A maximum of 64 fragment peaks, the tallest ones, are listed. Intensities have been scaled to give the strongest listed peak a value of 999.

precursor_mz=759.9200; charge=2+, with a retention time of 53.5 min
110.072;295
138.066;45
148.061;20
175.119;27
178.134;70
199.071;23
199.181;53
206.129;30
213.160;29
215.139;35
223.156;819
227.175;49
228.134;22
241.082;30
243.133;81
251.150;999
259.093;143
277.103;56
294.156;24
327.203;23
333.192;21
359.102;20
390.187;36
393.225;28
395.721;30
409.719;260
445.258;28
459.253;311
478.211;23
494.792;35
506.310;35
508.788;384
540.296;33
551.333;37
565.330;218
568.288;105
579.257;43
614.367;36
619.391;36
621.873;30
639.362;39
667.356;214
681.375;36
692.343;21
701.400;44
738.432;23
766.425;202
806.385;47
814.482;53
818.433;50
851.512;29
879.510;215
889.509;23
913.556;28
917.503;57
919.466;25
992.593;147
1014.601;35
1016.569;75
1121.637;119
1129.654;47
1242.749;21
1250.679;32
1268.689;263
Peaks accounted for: imm(H) at 110.072 | y1 at 148.061 | LL-CO internal at 199.181 | VL internal at 213.160 | LE-CO internal at 215.139 | a2 at 223.156 | LL internal at 227.175 | LE internal at 243.133 | b2 at 251.150 | y2-H2O at 259.093 | y2 at 277.103 | GHV internal at 294.156 | y3 at 390.187 | GHVV internal at 393.225 | b7^2+ at 409.719 | b8^2+ at 459.253 | b9^2+ at 508.788 | b10^2+ at 565.330 | PYIGH internal at 568.288 | b11^2+ at 621.873 | PYIGHV internal at 667.356 | b6 at 681.375 | b7 at 818.433 | a8 at 889.509 | b8 at 917.503 | b9 at 1016.569 | b10 at 1129.654 | y11-H2O at 1250.679 | y11 at 1268.689
Best hit: HLPYIGHVVLLEE (prob. 98%)
Modified residues: none; Elemental formula: C72H111N17O19; Bond coverage: 8 of 12; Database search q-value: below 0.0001; Protein: Hypoxanthine phosphoribosyltransferase (GPY51_22680, A0A6L9JUX3); Residues: 166-178; Protein's organism: Photorhabdus laumondii; Observed mass: 1517.825 Da

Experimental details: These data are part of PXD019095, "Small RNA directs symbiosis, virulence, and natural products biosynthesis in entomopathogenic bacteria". organism=Photorhabdus laumondii. The study examines how the Hfq-dependent small RNA ArcZ controls specialized metabolite production in entomopathogenic bacteria by base-pairing with the mRNA of the repressor HexA. Label-free proteomics of bacterial cell pellets was used alongside transcriptomics to describe the regulon. The sample was digested using trypsin. These spectra were measured on Q Exactive.